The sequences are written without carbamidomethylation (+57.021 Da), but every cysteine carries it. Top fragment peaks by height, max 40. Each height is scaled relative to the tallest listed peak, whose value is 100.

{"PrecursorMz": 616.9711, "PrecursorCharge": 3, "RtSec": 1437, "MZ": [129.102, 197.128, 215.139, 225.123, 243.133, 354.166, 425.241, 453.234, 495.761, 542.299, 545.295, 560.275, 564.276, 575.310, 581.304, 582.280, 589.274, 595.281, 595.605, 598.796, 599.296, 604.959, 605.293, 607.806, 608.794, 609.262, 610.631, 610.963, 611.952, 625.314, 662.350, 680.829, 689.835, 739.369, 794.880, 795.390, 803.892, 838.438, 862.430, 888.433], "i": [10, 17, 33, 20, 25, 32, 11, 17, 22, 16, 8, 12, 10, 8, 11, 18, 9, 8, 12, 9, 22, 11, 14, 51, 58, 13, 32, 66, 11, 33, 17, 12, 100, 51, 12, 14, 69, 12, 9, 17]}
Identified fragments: 575.310 [y(6)]; 662.350 [y(7)]; 862.430 [y(9)]; 495.761 [y(10)^2]; 545.295 [y(11)^2]; 625.314 [y(12)^2]; 689.835 [y(13)^2]; 739.369 [y(14)^2]; 803.892 [y(15)^2]; 243.133 [b(2)]; 129.102 [y(1)-18]; 680.829 [y(13)-18^2]; 794.880 [y(15)-18^2]; 795.390 [y(15)-17^2]; 225.123 [b(2)-18]; 354.166 [b(3)-18]; 453.234 [b(4)-18]; 582.280 [b(5)-18]; 215.139 [a(2)]; 610.963 [prec-18^3]
Candidate: EIEVECVKAESAQASAK (prob. 99%)
Mods: only the fixed ones | Intensity explained: 62% | Backbone bonds with an ion: 9 of 16 | Measured neutral mass: 1847.891 Da | Residues whose order the peaks leave open: E1-I2, A9-E10, A12-K17

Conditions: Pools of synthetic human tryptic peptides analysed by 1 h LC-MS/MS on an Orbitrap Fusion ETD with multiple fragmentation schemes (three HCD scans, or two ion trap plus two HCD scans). Recorded for this sample: run type: standard. How were the ions fragmented? By HCD. The sample consists of synthetic peptides.